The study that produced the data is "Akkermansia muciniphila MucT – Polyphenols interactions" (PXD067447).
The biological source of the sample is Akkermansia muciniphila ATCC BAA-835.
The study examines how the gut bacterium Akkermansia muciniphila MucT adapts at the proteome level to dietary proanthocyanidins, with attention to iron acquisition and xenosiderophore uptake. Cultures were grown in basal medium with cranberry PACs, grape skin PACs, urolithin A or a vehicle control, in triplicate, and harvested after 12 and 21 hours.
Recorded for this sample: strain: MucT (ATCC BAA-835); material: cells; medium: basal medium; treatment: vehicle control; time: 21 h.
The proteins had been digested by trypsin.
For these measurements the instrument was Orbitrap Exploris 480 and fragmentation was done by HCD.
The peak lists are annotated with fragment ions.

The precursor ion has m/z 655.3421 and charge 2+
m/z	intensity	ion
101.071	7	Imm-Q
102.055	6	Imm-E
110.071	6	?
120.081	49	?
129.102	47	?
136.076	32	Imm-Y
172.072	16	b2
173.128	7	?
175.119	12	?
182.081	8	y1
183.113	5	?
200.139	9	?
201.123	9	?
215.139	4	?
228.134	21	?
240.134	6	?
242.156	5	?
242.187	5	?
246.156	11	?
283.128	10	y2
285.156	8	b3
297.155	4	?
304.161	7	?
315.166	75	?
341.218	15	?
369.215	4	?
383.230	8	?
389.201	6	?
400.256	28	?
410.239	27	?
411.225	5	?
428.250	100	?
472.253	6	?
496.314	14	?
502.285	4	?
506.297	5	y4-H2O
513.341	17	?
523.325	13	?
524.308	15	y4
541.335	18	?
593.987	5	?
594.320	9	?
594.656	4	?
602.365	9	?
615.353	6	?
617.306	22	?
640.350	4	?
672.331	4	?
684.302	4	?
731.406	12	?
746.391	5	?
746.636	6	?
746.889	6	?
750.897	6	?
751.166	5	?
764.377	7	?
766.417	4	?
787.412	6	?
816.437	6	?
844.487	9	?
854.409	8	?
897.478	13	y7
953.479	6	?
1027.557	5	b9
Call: GNIQMELKITY
ID confidence: probable, 90%
PTMs: none
Chemical formula: C58H96N14O18S
Theoretical neutral mass: 1308.6748 Da
Matched intensity: 15%
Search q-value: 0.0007
Observed mass: 1308.670 Da
Residues whose order the peaks leave open: G1-N2, M5-L7, K8-I9